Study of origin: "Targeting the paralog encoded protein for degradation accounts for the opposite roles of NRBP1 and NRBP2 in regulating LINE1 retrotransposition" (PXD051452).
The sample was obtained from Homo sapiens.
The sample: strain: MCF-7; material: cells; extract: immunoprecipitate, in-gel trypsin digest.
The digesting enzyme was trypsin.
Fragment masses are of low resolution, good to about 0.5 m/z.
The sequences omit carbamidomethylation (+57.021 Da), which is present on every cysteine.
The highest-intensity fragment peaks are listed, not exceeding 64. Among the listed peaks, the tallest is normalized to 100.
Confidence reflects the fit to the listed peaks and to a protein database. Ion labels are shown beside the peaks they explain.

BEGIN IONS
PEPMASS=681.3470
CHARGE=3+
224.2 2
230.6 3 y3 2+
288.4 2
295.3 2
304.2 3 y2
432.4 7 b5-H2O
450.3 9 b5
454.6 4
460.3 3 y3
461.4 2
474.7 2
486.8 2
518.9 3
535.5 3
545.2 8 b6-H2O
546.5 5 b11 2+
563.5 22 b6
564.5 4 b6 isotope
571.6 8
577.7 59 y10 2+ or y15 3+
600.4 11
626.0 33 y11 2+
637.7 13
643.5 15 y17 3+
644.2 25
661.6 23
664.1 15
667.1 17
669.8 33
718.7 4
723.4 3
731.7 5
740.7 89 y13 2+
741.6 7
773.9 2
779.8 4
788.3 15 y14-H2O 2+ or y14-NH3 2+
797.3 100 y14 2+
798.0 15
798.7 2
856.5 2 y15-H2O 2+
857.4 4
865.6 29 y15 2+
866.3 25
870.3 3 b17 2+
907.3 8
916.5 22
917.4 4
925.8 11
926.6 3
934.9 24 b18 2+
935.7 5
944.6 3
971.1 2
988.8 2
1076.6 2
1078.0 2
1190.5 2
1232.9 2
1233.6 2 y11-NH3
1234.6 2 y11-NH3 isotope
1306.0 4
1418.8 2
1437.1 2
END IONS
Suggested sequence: GGPTHLTKPTTTSSSERER (99%)
Calculated monoisotopic mass: 2041.0188 Da
Explained intensity: 58%
Cleavages seen: 9 of 18
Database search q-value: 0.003
Protein: Nuclear receptor corepressor 2 (NCOR2, Q9Y618)
Species: Homo sapiens
Observed mass: 2041.019 Da
Order taken from the database: P3-T4, T7-K8, P9-T11, T12-E16